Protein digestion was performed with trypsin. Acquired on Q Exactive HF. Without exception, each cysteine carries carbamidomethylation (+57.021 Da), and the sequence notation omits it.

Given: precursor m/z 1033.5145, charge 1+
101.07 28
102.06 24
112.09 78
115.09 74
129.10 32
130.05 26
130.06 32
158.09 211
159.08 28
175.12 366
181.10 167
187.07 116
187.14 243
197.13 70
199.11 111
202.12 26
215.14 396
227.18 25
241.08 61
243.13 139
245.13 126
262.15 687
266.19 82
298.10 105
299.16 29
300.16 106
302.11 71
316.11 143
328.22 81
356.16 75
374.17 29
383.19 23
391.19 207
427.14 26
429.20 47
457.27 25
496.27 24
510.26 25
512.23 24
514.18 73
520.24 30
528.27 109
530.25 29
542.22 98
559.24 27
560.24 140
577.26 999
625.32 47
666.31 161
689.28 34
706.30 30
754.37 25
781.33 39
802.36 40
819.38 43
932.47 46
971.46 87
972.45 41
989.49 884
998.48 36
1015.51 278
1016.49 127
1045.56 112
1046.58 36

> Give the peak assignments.
175.12: y1+, 262.15: y2+, 391.19: y3+, 520.24: y4+, 577.26: y5+, 706.30: y6+, 819.38: y7+, 932.47: y8+, 215.14: b2+, 328.22: b3+, 457.27: b4+, 559.24: y5-H2O+, 560.24: y5-NH3+, 689.28: y6-NH3+, 802.36: y7-NH3+, 496.27: b5-H2O+, 625.32: b6-H2O+, 754.37: b7-H2O+, 187.14: a2+, 1015.51: prec-H2O+, 1016.49: prec-NH3+, 159.08: int. EG-CO, 187.07: int. EG, 227.18: int. LL, 243.13: int. LE, 298.10: int. EGE-H2O, 300.16: int. LEG, 316.11: int. EGE, 429.20: int. LEGE, 102.06: Imm-E, 112.09: Imm-R-NH3

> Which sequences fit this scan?
TLLEGEESR [secure, 99%]

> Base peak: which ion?
The m/z 577.26 peak is y5+, meaning the last 5 residues (GEESR), charge 1+.

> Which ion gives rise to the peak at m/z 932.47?
That's y8+ at m/z 932.47, in other words the last 8 residues (LLEGEESR), charge 1+.